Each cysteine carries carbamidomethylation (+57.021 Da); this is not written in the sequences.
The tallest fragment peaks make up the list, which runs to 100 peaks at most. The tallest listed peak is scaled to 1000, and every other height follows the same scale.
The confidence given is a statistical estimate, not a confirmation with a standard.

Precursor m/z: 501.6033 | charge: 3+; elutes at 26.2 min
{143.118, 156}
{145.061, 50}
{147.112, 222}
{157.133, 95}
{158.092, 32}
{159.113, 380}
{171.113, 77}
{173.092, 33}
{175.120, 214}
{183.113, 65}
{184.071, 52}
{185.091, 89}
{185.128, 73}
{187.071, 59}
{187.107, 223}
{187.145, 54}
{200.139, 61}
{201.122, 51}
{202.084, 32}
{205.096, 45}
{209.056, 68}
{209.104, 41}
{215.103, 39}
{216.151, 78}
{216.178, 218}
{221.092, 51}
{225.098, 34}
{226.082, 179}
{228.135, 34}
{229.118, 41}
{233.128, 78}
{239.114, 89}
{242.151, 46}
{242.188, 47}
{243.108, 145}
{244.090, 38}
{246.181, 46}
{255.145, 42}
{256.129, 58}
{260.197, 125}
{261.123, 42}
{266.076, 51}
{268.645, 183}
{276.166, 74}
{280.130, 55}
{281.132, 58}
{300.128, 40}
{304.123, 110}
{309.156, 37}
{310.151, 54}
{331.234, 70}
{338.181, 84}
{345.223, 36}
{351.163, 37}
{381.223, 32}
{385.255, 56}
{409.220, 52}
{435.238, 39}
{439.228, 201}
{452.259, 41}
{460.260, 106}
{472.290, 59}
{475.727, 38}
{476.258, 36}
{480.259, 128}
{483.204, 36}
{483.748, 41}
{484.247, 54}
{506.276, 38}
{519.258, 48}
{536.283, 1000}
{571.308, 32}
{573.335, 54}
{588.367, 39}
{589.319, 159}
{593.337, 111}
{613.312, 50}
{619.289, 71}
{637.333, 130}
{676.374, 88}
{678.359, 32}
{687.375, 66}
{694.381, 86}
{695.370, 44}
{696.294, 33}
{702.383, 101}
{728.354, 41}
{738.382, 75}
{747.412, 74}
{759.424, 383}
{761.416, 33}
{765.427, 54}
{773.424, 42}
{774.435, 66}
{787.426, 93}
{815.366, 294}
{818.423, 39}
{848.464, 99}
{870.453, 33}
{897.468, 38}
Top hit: AVTHALTATTPYTR
Probability correct: 0.99
Modifications: none
Precursor error: -0.5 ppm
Share of listed intensity explained: 35%
Backbone bonds with an ion: 11 of 13
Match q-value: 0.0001
Protein match: D-beta-hydroxybutyrate dehydrogenase, mitochondrial (BDH1, Q02337)
Measured neutral mass: 1501.788 Da
Order not shown by the fragments: A1-V2, T3-H4
Assigned peaks: 175.120 y1 +R | 276.166 y2 +T | 439.228 y3 +Y | 536.283 y4 +P | 268.645 y4^2 | 637.333 y5 +T | 738.382 y6 +T | 171.113 b2 +AV | 409.220 b4 +TH | 480.259 b5 +A | 593.337 b6 +L | 694.381 b7 +T | 765.427 b8 +A | 158.092 y1-NH3 | 519.258 y4-NH3 | 676.374 b7-H2O | 747.412 b8-H2O | 848.464 b9-H2O | 143.118 a2 | 381.223 a4 | 452.259 a5 | 310.151 int THA | 338.181 int VTH

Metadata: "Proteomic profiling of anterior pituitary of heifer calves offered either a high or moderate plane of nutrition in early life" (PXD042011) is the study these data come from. Sampled organism(s): Bos taurus. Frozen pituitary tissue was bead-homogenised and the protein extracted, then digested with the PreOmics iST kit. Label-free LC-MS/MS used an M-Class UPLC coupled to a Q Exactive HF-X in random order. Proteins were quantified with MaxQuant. Sample details: material: anterior pituitary; treatment: high plane of nutrition; time: 21 weeks of age. Proteins were digested with trypsin. Fragmentation | HCD.